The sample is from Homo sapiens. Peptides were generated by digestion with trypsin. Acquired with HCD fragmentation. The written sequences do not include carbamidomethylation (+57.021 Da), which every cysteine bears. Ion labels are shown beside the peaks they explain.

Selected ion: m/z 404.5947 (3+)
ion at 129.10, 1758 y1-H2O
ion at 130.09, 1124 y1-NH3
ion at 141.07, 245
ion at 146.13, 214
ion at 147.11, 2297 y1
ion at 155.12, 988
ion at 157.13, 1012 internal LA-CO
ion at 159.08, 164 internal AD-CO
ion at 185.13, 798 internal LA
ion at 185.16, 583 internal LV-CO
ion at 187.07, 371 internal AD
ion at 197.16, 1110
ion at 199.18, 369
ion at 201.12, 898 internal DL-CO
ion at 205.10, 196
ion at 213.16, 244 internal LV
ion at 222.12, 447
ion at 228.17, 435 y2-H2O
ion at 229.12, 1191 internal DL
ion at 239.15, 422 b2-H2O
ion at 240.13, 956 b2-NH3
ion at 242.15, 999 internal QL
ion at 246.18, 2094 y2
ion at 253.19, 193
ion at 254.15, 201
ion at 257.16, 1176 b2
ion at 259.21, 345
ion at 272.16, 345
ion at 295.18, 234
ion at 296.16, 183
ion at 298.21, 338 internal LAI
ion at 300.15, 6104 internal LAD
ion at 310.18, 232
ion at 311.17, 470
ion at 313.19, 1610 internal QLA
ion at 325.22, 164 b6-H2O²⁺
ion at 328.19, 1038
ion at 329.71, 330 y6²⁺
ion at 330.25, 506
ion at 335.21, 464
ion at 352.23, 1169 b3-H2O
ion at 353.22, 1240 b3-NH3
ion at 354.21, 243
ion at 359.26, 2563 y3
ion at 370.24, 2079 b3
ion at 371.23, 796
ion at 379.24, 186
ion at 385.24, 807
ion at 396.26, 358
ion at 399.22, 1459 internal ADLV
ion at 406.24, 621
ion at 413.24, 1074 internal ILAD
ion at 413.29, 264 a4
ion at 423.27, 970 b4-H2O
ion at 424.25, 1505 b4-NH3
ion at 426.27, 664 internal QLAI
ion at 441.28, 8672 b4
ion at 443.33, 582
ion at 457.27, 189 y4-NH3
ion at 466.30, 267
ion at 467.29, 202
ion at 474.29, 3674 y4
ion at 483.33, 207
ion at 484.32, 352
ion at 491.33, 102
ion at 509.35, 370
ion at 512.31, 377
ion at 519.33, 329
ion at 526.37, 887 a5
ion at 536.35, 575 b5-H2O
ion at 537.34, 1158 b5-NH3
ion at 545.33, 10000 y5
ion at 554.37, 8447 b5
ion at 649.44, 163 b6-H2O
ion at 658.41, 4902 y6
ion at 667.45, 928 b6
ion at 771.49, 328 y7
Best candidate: KQLAILADLVK, 99%
Calculated mass: 1210.7649 Da
Precursor error: -2.2 ppm
Explained intensity: 85%
Bonds covered: 9 of 10
From protein: Ectonucleoside triphosphate diphosphohydrolase 7 (ENTPD7, Q9NQZ7)
Taxon: Homo sapiens